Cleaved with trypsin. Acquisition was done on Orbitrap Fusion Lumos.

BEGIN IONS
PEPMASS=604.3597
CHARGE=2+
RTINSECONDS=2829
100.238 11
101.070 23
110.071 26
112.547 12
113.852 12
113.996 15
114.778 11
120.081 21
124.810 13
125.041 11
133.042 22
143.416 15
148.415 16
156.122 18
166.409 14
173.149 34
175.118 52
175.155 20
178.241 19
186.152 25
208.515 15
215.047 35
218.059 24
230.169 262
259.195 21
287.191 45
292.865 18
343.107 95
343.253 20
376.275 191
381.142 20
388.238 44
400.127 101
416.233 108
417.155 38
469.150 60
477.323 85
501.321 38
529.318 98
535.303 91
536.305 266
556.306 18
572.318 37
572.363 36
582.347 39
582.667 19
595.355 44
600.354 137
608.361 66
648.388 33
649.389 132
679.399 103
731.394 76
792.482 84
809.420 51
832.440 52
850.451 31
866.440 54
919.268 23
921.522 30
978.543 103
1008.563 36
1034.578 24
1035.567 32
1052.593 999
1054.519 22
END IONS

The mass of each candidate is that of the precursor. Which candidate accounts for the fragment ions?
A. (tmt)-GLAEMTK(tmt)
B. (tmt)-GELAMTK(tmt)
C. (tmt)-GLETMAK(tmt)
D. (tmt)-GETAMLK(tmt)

B, that is, (tmt)-GELAMTK(tmt).

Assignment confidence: firm
Matched peaks: {"230.169": "cleaved tag", "259.195": "a1+", "287.191": "b1+", "376.275": "y1+", "388.238": "a2+", "416.233": "b2+", "477.323": "y2+", "501.321": "a3+", "529.318": "b3+", "572.363": "a4+", "582.347": "b4-H2O+", "595.355": "prec-H2O++", "600.354": "b4+", "608.361": "y3+", "679.399": "y4+", "731.394": "b5+", "792.482": "y5+", "832.440": "b6+", "921.522": "y6+"}